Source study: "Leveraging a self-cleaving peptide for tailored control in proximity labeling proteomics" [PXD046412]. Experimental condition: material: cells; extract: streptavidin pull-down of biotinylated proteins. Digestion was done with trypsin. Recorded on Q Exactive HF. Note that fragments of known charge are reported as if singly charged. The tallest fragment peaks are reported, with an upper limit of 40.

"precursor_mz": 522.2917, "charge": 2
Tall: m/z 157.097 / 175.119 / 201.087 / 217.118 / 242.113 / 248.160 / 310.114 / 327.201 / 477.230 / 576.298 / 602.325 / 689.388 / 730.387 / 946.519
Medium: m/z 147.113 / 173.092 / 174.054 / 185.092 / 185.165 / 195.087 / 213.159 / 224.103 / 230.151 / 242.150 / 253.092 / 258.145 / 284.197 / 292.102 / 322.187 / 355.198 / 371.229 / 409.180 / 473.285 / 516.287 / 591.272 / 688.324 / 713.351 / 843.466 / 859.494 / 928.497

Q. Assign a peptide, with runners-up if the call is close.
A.
* PSGILVNDTK [99%]

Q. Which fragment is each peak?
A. 147.113 y1 | 157.097 a2 | 185.092 b2 | 185.165 internal-LV-28 | 213.159 internal-LV | 224.103 b3-18 | 230.151 y2-18 | 242.113 b3 | 248.160 y2 | 258.145 internal-SGI | 284.197 internal-GIL | 327.201 a4 | 355.198 b4 | 371.229 internal-SGIL | 477.230 y4 | 576.298 y5 | 689.388 y6 | 859.494 y8 | 946.519 y9

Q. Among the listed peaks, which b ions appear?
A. b2, b3 and b4.